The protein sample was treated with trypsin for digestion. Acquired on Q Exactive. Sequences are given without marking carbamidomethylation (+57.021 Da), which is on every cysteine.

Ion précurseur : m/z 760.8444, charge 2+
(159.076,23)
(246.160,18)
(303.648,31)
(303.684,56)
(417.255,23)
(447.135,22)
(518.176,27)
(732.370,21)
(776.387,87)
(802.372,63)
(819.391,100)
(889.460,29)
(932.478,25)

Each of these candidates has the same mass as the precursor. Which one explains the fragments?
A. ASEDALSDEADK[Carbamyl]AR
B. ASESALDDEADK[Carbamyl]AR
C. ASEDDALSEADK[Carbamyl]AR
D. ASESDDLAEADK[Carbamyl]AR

C, which is ASEDDALSEADK[Carbamyl]AR. The counts of b and y ions that match are 4 for A, 4 for B, 7 for C and 4 for D.

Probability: 85%
Assigned peaks: y7 (819.391), y7-NH3 (802.372), b5 (518.176), y8 (932.478), b2 (159.076), y3 (417.255), int(SEDD) (447.135), y6 (732.370), y2 (246.160)